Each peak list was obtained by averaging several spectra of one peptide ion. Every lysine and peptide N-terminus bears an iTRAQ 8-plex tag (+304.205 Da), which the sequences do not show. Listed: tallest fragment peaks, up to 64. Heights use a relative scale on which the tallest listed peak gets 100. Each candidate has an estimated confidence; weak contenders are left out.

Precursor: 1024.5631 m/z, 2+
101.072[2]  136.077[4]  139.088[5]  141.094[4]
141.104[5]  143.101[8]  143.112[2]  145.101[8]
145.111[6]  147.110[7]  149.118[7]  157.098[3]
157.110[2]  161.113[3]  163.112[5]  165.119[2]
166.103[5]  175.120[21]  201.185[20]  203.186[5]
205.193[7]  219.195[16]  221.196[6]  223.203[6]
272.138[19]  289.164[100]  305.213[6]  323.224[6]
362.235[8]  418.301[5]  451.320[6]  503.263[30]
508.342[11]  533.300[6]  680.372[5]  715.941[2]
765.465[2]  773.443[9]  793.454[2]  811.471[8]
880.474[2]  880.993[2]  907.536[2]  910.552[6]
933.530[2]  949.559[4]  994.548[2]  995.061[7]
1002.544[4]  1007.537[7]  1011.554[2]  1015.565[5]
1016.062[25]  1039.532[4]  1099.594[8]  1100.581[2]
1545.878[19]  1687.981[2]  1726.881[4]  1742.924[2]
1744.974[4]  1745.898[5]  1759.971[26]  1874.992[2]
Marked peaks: 175.120: y1 +R, 289.164: y2 +N, 503.263: y4 +VD, 1002.544: y9, 1099.594: y10 +P, 362.235: b1 +G, 533.300: b3 +GN, 680.372: b4 +F, 793.454: b5 +L, 949.559: b6 +R, 715.941: b11^2+, 1545.878: b12 +D, 773.443: b12^2+, 1759.971: b14 +VD, 880.474: b14^2+, 157.110: y1-H2O, 272.138: y2-NH3, 1742.924: b14-NH3, 765.465: a5, 1015.565: parent-H2O^2+, 1016.062: parent-NH3^2+, 305.213: tag ion, 1100.581: y10 13C
Proposed peptides: {"GGNFLRPTVLADVDNR": 0.99}
Modified residues: only the fixed ones
Formula: C82[13C]7H146N27[15N]O27
Theoretical neutral mass: 2047.1117 Da
Intensity explained: 58%

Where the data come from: Organism of origin: Escherichia coli. Fragmentation used: HCD.